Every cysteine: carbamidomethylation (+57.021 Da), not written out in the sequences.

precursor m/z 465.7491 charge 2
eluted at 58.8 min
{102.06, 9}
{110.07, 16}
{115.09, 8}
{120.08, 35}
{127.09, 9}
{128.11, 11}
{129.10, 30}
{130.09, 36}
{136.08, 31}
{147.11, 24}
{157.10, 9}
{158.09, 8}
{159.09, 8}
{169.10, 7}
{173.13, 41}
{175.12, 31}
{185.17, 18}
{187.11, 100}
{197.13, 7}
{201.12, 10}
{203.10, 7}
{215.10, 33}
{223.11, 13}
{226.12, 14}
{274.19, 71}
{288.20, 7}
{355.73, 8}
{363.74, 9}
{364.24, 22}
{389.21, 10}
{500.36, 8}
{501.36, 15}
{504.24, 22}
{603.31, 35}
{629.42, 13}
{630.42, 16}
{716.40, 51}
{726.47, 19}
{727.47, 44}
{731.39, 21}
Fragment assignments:
m/z 187.11: a2
m/z 274.19: y2
m/z 716.40: y6
m/z 603.31: y5
m/z 215.10: b2
m/z 504.24: y4
m/z 389.21: y3
m/z 158.09: y1-NH3
Sequence: DVLVDDVR (confident)
Chemical formula: C39H67N11O15
Precursor mass error: +2.0 ppm
Explained intensity: 37%
Backbone bonds with an ion: 5 of 7
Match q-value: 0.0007
Protein: 5-oxoprolinase (A0A8R2GCF5)
Position in protein: 629-636
Protein's organism: Bombyx mori
Residues whose order the peaks leave open: D1-V2, V7-R8

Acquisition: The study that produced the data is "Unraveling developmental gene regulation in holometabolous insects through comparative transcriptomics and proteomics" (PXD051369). Sampled organism(s): Bombyx mori. Developmental time course of the silkworm Bombyx mori covering egg, larval, pupal and adult stages, profiled by paired proteomics and 3' RNA-seq from the same whole-animal samples. Five pooled replicates per timepoint were measured by label-free single-shot proteomics to characterise stage-specific protein dynamics and compare them with transcripts and with Drosophila melanogaster. The sample: material: whole animal; time: pupa, day 3 post-pupation; stage: pupa. Protease used: trypsin. Precursors were fragmented using HCD; instrument: Orbitrap Exploris 480.